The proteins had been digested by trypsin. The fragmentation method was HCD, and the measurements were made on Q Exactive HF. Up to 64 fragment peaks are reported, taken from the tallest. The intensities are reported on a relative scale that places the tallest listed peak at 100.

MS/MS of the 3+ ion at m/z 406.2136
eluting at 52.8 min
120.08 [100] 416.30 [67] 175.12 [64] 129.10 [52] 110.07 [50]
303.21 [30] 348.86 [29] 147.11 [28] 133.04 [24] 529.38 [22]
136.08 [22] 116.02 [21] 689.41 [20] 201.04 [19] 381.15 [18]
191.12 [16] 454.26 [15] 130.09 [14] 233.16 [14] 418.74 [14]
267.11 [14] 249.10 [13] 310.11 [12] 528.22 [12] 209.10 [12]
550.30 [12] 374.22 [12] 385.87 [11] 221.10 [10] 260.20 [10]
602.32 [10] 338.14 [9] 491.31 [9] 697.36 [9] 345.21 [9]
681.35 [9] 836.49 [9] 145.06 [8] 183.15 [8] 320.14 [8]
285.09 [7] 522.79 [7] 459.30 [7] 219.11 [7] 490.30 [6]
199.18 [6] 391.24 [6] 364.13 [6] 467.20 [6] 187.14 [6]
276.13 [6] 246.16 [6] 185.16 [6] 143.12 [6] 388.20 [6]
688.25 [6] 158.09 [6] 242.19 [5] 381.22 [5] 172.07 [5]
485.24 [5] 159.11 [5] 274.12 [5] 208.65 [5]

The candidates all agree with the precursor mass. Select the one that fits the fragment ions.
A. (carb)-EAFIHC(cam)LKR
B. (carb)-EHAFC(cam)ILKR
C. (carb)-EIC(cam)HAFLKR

Option B. Matched ions (b and y): 5 for A, 15 for B and 5 for C.

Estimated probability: 0.90
Annotated peaks:
ion	m/z
Imm-H	110.07
Imm-F	120.08
Imm-C(cam)	133.04
a1+	145.06
y1-NH3+	158.09
y1+	175.12
internal AF-CO	191.12
y3++	208.65
internal HA	209.10
internal AF	219.11
internal LK	242.19
internal C(cam)I	274.12
y2+	303.21
b2+	310.11
y5++	345.21
y8+++	348.86
b3+	381.15
y3+	416.30
y6++	418.74
y7++	454.26
y8++	522.79
b4+	528.22
y4+	529.38
b5+	688.25
y5+	689.41
y6+	836.49